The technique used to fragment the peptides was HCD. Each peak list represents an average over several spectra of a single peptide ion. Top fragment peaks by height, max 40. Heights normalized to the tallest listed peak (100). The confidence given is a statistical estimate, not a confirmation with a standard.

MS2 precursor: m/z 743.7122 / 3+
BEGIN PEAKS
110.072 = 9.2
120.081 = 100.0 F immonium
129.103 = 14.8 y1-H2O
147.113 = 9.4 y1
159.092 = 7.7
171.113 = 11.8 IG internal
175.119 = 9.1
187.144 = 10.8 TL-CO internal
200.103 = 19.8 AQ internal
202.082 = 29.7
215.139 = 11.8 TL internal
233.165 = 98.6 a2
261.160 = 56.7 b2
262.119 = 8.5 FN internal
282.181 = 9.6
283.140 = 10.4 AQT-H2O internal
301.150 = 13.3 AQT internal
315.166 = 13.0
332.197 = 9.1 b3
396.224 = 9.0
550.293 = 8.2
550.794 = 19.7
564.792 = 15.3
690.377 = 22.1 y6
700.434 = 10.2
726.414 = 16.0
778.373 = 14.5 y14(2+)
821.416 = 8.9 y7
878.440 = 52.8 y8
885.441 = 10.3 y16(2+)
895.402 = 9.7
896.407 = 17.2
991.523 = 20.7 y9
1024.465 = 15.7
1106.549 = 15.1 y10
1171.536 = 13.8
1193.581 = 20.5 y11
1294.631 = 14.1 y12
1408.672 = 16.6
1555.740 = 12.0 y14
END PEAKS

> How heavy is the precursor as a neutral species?
From (m/z − 1.00728) × 3 we get 2228.115 Da.

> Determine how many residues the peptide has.
20 residues in total.

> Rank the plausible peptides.
#1 FLAQTLFNTSDIGMSAEQKK (very high, 99%)

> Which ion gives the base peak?
Peak at m/z 120.081, assigned F immonium: the immonium ion of phenylalanine.

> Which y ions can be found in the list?
y1, y6, y7, y8, y9, y10, y11, y12, y14 and y16.

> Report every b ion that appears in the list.
b2 and b3.

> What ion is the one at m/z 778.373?
m/z 778.373: y14(2+), the last 14 residues (FNTSDIGMSAEQKK), charge 2+.